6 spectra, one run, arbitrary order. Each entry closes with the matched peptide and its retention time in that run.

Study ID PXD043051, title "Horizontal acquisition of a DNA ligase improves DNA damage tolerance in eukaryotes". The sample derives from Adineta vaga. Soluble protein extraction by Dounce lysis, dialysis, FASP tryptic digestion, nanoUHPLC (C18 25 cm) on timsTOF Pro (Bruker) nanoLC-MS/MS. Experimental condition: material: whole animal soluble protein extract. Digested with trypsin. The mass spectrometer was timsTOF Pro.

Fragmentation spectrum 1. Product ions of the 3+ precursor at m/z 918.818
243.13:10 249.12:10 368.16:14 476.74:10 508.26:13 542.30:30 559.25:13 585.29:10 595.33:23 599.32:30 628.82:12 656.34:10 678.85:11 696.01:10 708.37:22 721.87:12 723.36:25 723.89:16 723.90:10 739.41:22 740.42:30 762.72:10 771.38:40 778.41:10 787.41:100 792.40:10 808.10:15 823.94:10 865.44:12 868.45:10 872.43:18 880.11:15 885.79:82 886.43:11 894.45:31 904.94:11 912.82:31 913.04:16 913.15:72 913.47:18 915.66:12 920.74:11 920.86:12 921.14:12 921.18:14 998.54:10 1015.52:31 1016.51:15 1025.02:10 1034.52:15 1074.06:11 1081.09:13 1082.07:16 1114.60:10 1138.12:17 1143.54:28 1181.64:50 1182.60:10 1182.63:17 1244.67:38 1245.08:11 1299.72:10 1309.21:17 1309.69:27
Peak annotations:
ion	m/z
y6	542.30
y7	599.32
y9	872.43
y12	1181.64
y14^2	723.89
y16^2	823.94
y23^2	1244.67
y24^2	1309.21
b3	368.16
b6	708.37
b12^2	723.36
b13^2	787.41
b17^2	998.54
y19-17^2	1015.52
b7-17	792.40
b13-18^2	778.41
precursor-18^3	912.82
precursor-17^3	913.15
Call: HETLLNTWLAEHKPLVLC[+57.0215]GPPGSGK, probability 98%
Elution time: 67.9 minutes

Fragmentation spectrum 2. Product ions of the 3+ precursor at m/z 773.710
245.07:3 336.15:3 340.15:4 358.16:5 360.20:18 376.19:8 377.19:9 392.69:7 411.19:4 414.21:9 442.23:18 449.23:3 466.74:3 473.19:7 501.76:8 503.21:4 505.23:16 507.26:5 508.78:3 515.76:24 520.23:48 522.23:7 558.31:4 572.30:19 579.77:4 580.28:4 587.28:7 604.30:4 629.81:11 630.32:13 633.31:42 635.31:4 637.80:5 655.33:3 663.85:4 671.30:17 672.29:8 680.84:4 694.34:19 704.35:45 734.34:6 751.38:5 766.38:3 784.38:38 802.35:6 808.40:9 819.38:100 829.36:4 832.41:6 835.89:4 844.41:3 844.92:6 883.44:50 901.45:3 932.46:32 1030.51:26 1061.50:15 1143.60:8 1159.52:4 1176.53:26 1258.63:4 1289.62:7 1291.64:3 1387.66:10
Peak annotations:
ion	m/z
y3	360.20
y4	520.23
y5	633.31
y6	704.35
y7	819.38
y8	932.46
y8^2	466.74
y9	1061.50
y10	1176.53
y11	1289.62
b3	414.21
b5	671.30
b5^2	336.15
b6	784.38
b6^2	392.69
b7	883.44
b7^2	442.23
b8	1030.51
b8^2	515.76
b9	1143.60
b9^2	572.30
b10	1258.63
b10^2	629.81
b11	1387.66
b11^2	694.34
b13^2	808.40
y4-17	503.21
y7-17	802.35
y10-17	1159.52
y10-18^2	579.77
b6-18	766.38
b8-17^2	507.26
IDE-18 internal	340.15
IDE internal	358.16
FID internal	376.19
DEID internal	473.19
FIDE internal	505.23
b10^2 iso1	630.32
Call: ERQPC[+57.0215]IVFIDEIDALC[+57.0215]GQR, probability 99%
Elution time: 82.1 minutes

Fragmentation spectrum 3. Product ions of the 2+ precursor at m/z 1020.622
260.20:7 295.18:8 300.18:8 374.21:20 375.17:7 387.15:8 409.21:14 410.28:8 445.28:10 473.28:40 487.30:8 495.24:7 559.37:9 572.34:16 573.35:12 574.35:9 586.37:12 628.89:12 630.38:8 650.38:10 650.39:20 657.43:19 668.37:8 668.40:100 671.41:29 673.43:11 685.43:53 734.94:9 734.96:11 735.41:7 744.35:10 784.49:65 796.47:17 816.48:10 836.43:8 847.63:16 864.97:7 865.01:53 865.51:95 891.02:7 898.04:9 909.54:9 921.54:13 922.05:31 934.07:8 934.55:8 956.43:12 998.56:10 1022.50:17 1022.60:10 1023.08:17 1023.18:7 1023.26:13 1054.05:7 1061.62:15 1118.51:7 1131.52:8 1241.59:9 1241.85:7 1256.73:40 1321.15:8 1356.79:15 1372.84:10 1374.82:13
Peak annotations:
ion	m/z
y2	260.20
y6	668.40
y7	796.47
y8	909.54
y11	1256.73
y13^2	734.96
y14^2	816.48
y15^2	865.01
y16^2	921.54
b5	572.34
b6	685.43
b7	784.49
b12	1372.84
b16^2	891.02
y6-18	650.39
a6	657.43
LPY internal	374.21
PPVD internal	409.21
VLPY internal	473.28
y15^2 iso1	865.51
Call: VVLPYLVPHLIQPPVDIK, probability 99%
Elution time: 86.0 minutes

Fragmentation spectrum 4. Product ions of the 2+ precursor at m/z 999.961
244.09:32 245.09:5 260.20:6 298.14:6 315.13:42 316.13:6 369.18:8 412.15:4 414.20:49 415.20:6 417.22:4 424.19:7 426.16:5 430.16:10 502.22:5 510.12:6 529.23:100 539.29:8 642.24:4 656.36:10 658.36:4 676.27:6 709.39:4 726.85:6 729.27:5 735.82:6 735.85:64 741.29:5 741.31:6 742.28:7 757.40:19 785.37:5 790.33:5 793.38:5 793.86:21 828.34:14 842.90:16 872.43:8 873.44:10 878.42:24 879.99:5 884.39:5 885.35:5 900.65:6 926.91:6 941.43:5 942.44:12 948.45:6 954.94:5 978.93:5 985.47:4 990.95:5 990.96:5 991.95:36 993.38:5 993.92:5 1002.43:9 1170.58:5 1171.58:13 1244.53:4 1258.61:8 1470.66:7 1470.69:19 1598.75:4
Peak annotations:
ion	m/z
y2	260.20
y5	656.36
y6	757.40
y7	872.43
y10	1171.58
y11	1258.61
y13	1470.69
y13^2	735.85
y15^2	842.90
y16^2	878.42
y18^2	942.44
b3	244.09
b4	315.13
b5	414.20
b6	529.23
b8	741.31
b9	828.34
b10	885.35
b18^2	926.91
y13-18^2	726.85
precursor-18^2	990.95
Call: DGAAVDPDSGLEDTC[+57.0215]HVLK, probability 99%
Elution time: 49.7 minutes

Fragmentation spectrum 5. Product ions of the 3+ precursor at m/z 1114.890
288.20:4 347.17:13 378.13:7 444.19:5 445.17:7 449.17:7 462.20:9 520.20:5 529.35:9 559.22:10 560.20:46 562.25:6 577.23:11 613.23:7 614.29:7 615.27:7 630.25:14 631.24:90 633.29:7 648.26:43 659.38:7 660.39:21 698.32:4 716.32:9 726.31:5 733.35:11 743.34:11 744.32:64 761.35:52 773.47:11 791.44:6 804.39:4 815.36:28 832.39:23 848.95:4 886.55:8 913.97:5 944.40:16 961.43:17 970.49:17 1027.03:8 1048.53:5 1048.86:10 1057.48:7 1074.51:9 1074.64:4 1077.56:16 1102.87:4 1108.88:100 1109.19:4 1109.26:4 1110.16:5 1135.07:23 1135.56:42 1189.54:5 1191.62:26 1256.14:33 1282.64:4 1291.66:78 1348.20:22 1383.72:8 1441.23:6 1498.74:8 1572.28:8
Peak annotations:
ion	m/z
y2	288.20
y4	529.35
y5	660.39
y6	773.47
y7	886.55
y9	1074.64
y11^2	659.38
y13^2	791.44
y14^2	848.95
y16^2	970.49
y17^2	1027.03
y18^2	1077.56
y19^2	1135.07
y20^2	1191.62
y21^2	1256.14
y22^2	1291.66
y23^2	1348.20
y24^2	1383.72
y25^2	1441.23
y26^2	1498.74
y27^2	1572.28
b3	347.17
b4	462.20
b5	577.23
b6	648.26
b7	761.35
b8	832.39
b9	961.43
b10	1074.51
b11	1189.54
y22-18^2	1282.64
b4-18	444.19
b4-17	445.17
b5-18	559.22
b5-17	560.20
b6-18	630.25
b6-17	631.24
b7-18	743.34
b7-17	744.32
b8-17	815.36
b9-17	944.40
b10-17	1057.48
a7	733.35
a8	804.39
precursor-18^3	1108.88
FDD internal	378.13
AFDD internal	449.17
Call: QAFDDAIAELDTLNEDTYKDSTLIMQLLR, probability 85% / QAFDDAIAELDTLNEESYKDSTLIMQLLR, probability 10%
More than one sequence is compatible with the scan.
Elution time: 100.1 minutes

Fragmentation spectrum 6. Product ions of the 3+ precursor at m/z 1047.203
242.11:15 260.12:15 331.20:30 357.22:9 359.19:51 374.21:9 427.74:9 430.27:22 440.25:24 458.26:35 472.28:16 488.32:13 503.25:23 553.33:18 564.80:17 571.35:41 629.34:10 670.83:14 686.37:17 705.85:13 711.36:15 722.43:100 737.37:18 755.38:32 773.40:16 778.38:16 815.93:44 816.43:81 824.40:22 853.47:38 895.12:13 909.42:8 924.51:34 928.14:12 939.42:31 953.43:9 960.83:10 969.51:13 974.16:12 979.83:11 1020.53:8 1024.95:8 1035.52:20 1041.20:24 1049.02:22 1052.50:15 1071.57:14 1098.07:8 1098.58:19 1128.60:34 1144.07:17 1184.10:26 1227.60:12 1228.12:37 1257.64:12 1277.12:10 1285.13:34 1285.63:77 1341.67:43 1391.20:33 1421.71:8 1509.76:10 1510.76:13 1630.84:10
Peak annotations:
ion	m/z
y4	488.32
y6	722.43
y7	853.47
y8	924.51
y9	1071.57
y10	1128.60
y10^2	564.80
y11	1257.64
y14	1630.84
y14^2	815.93
y17^2	969.51
y20^2	1098.07
y22^2	1184.10
y23^2	1227.60
y24^2	1285.13
y25^2	1341.67
y26^2	1391.20
y27^3	960.83
y28^3	979.83
b3	260.12
b4	359.19
b5	458.26
b6	571.35
b7	686.37
b8	773.40
b15^2	705.85
b16	1509.76
b16^2	755.38
b23^2	1144.07
y29-18^2	1510.76
b3-18	242.11
b5-18	440.25
b6-18	553.33
a4	331.20
a5	430.27
precursor-18^3	1041.20
PIY internal	374.21
PIYE internal	503.25
y14^2 iso1	816.43
y20^2 iso1	1098.58
y24^2 iso1	1285.63
Call: TTGVVLDSGDGVTHAVPIYEGFAMPHSILR, probability 99%
Elution time: 79.5 minutes